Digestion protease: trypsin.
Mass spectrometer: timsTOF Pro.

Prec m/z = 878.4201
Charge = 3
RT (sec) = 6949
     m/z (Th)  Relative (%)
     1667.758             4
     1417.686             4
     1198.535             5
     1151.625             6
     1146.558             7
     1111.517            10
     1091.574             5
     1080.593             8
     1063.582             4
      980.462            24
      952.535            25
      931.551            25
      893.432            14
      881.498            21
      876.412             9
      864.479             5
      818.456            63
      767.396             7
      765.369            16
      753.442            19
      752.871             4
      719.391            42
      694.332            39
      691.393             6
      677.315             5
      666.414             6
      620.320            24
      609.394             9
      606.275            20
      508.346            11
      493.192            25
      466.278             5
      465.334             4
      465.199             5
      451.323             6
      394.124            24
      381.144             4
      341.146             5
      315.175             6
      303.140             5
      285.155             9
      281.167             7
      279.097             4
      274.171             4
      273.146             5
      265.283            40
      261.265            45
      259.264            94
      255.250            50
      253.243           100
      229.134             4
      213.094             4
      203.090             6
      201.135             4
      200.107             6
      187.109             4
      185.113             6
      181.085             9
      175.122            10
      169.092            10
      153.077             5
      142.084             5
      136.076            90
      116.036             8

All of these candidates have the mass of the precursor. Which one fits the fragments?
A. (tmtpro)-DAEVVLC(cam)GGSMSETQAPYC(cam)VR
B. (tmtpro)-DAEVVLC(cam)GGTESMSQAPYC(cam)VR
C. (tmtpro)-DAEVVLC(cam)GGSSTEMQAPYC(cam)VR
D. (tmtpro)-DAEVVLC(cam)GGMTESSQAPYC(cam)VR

B, sequence (tmtpro)-DAEVVLC(cam)GGTESMSQAPYC(cam)VR. b and y ions that find a matching peak: 9 for A, 12 for B, 9 for C and 10 for D.

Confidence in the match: very high
Ion assignments:
- y1, 175.122
- y5, 694.332
- y6, 765.369
- y7, 893.432
- y8, 980.462
- y9, 1111.517
- y10, 1198.535
- b3, 620.320
- b4, 719.391
- b5, 818.456
- b6, 931.551
- b7, 1091.574
- y5-NH3, 677.315
- y7-NH3, 876.412
- b11-H2O, 1417.686
- a4, 691.393
- a7, 1063.582
- immonium Y, 136.076